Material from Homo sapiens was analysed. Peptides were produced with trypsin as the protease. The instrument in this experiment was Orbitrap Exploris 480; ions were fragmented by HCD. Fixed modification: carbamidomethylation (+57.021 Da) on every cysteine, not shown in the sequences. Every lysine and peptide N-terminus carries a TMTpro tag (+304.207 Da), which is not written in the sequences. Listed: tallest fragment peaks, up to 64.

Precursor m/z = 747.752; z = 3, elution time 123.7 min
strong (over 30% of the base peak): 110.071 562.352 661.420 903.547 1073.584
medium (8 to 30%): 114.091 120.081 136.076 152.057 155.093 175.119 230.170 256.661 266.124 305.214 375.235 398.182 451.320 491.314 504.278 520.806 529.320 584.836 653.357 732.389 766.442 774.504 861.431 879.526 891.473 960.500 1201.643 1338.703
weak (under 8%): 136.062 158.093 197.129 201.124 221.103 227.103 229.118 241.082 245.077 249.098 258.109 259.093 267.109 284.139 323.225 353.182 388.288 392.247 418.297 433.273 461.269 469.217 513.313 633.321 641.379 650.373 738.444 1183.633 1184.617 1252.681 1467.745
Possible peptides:
1. SVAVLEHQLVEVEETVR [99%]
Formula: C92[13C]7H166N24[15N]2O32
Theoretical neutral mass: 2240.2337 Da
Share of listed intensity explained: 65%
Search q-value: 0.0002
Protein: Tripartite motif-containing protein 72 (TRIM72, Q6ZMU5)
Taxon: Homo sapiens
Order not shown by the fragments: T15-V16
Fragment annotation: 175.119 [y1] | 375.235 [y3] | 504.278 [y4] | 633.321 [y5] | 732.389 [y6] | 861.431 [y7] | 960.500 [y8] | 1073.584 [y9] | 1201.643 [y10] | 1338.703 [y11] | 1467.745 [y12] | 392.247 [b1] | 491.314 [b2] | 562.352 [b3] | 661.420 [b4] | 774.504 [b5] | 903.547 [b6] | 520.806 [b7++] | 584.836 [b8++] | 641.379 [b9++] | 158.093 [y1-NH3] | 1183.633 [y10-H2O] | 1184.617 [y10-NH3] | 201.124 [int(TV)] | 229.118 [int(VE)] | 241.082 [int(EE-H2O)] | 249.098 [int(EH-H2O)] | 259.093 [int(EE)] | 266.124 [int(HQ)] | 267.109 [int(EH)] | 110.071 [imm H] | 305.214 [intact tag]